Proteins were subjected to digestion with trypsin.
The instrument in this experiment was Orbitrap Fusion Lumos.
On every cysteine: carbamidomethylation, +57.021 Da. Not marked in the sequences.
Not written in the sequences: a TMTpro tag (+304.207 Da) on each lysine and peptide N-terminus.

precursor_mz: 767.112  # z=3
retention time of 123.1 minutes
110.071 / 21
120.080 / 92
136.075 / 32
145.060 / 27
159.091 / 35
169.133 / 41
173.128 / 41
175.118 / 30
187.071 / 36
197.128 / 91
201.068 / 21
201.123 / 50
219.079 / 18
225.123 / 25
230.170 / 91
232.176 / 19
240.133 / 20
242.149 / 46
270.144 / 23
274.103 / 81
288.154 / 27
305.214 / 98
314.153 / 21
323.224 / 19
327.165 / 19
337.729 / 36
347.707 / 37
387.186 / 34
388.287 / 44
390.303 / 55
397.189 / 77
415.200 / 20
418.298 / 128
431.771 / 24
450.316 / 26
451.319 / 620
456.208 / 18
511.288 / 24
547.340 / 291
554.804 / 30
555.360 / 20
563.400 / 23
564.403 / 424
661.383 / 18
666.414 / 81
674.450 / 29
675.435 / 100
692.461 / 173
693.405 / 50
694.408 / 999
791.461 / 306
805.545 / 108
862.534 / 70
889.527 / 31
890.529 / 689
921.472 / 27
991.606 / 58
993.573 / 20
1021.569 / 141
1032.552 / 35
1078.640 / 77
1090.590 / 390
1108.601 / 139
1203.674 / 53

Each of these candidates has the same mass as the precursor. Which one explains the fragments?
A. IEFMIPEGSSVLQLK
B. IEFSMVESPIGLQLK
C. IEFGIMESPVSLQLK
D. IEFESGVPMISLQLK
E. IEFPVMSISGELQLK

Option E: IEFPVMSISGELQLK. Matched b and y ion counts: 7 for A, 7 for B, 7 for C, 7 for D and 13 for E.

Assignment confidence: 0.99
Matched peaks: 120.080 immonium F, 145.060 int. SG, 169.133 int. PV-CO, 173.128 int. SI-CO, 187.071 int. GE, 197.128 int. PV, 201.068 int. MS-H2O, 201.123 int. SI, 219.079 int. MS, 242.149 int. LQ, 270.144 int. SIS-H2O, 274.103 int. SGE, 288.154 int. SIS, 305.214 whole tag, 387.186 int. ISGE, 390.303 a1, 415.200 int. PVMS, 418.298 b1, 451.319 y1, 547.340 b2, 564.403 y2, 666.414 a3, 674.450 y3-H2O, 675.435 y3-NH3, 692.461 y3, 694.408 b3, 791.461 b4, 805.545 y4, 862.534 a5, 890.529 b5, 991.606 y6, 993.573 a6, 1021.569 b6, 1078.640 y7, 1090.590 b7-H2O, 1108.601 b7, 1203.674 b8-H2O